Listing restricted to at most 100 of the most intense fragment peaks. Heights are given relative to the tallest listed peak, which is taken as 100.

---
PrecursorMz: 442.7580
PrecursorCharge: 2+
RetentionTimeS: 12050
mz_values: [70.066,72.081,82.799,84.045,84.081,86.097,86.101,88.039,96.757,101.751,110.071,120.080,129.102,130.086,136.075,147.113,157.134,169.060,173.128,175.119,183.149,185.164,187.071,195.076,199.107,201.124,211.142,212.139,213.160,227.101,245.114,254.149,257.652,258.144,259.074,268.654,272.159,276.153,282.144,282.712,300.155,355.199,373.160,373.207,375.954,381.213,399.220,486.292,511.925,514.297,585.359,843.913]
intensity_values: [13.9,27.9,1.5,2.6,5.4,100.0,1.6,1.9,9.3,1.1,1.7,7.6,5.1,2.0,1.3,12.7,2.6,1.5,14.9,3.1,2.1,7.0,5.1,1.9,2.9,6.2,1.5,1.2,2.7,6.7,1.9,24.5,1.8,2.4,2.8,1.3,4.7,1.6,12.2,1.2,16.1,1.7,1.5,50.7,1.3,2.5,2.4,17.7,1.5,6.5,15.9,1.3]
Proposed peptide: [Acetyl]-GSLVLPEK (prob. 0.99)
PTMs: acetylation on the N-terminus
Precursor error: -0.0 ppm
Matched intensity: 81%
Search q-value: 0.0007
Observed mass: 883.501 Da
Annotated peaks:
* 70.07 = Imm-P
* 72.08 = Imm-V
* 84.05 = Imm-E-H2O
* 84.08 = Imm-K-NH3
* 86.10 = Imm-L/I
* 129.10 = y(1)-H2O
* 130.09 = y(1)-NH3
* 147.11 = y(1)
* 169.06 = b(2)-H2O
* 173.13 = int(SL-CO)
* 183.15 = int(LP-CO)
* 185.16 = int(LV-CO)
* 187.07 = b(2)
* 199.11 = int(PE-CO)
* 201.12 = int(SL)
* 211.14 = int(LP)
* 213.16 = int(LV)
* 227.10 = int(PE)
* 258.14 = y(2)-H2O
* 272.16 = a(3)
* 276.15 = y(2)
* 282.14 = b(3)-H2O
* 300.16 = b(3)
* 355.20 = y(3)-H2O
* 373.21 = y(3)
* 381.21 = b(4)-H2O
* 399.22 = b(4)
* 486.29 = y(4)
* 585.36 = y(5)

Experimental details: The material is from Trichoplax sp. H2. Recorded for this sample: material: whole animals. Protein digestion was performed with trypsin. Fragmentation was carried out by HCD, with Q Exactive as the instrument.